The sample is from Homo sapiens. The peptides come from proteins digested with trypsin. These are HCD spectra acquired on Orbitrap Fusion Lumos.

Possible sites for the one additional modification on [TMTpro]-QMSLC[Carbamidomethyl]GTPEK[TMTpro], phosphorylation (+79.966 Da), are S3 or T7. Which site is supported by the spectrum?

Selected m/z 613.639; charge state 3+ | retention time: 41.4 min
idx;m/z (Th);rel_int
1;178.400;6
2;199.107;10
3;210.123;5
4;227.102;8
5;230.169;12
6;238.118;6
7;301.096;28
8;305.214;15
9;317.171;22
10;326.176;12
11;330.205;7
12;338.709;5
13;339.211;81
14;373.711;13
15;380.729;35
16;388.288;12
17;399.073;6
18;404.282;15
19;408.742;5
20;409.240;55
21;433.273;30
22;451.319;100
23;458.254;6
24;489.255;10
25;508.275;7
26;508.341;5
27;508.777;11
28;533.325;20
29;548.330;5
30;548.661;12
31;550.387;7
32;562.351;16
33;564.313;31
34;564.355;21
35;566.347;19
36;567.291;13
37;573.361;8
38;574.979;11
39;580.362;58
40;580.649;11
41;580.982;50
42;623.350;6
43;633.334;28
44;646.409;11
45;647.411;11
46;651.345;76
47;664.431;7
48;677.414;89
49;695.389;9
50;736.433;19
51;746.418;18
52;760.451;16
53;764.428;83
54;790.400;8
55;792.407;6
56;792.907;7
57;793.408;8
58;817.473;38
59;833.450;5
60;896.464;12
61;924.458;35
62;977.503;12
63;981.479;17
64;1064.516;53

The fragment evidence, b3 at 651.345, b4 at 764.428 and b5 at 924.458, agrees with T7 but not with S3. site: T7 | peptide: [TMTpro]-QMSLC[Carbamidomethyl]GT[Phospho]PEK[TMTpro].

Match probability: 0.99
What each peak is: 451.319 [y1], 677.414 [y3], 764.428 [b4], 339.211 [y3^2], 651.345 [b3], 580.362 [y2], 409.240 [y5-98^2], 1064.516 [b7-98], 580.982 [parent-98^3], 817.473 [y5-98], 380.729 [y4-98^2], 924.458 [b5], 564.313 [b2], 433.273 [b1], 633.334 [b3-18], 736.433 [a4], 746.418 [b4-18], 981.479 [b6], 760.451 [y4-98], 562.351 [y2-18], 305.214 [cleaved tag], 896.464 [a5], 977.503 [y6-98], 489.255 [y6-98^2], 199.107 [internal PE-28], 227.102 [internal PE], 330.205 [y3-18^2], 623.350 [a3], 399.073 [internal C[Carbamidomethyl]GT[Phospho]]